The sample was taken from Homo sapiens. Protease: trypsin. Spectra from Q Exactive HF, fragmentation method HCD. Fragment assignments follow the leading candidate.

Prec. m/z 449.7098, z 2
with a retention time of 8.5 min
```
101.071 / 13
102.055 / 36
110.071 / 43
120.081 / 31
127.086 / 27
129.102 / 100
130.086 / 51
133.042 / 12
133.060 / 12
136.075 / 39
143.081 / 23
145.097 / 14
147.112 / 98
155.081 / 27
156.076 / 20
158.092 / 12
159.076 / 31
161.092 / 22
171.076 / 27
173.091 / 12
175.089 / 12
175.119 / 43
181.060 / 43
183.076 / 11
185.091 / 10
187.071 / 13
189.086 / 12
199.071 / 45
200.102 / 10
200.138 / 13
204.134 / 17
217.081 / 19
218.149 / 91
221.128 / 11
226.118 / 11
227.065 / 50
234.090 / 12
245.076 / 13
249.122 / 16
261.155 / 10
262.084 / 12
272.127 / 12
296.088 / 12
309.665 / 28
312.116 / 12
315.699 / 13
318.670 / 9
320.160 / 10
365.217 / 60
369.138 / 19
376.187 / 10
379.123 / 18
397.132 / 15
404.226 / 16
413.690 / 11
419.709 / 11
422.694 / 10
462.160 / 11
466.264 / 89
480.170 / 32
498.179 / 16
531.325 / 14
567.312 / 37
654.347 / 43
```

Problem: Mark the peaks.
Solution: a_1+ at 102.055 | immonium F at 120.081 | y_1-H2O+ at 129.102 | y_1-NH3+ at 130.086 | y_1+ at 147.112 | y_2-H2O+ at 200.138 | a_2+ at 217.081 | y_2+ at 218.149 | b_2-H2O+ at 227.065 | b_2+ at 245.076 | y_6-H2O++ at 318.670 | internal-TFA at 320.160 | y_3+ at 365.217 | y_7-H2O++ at 376.187 | y_4+ at 466.264 | y_5+ at 567.312 | y_6+ at 654.347

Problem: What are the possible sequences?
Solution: EDSTTFAK
Confidence in the match: 99%

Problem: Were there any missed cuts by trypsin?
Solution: No.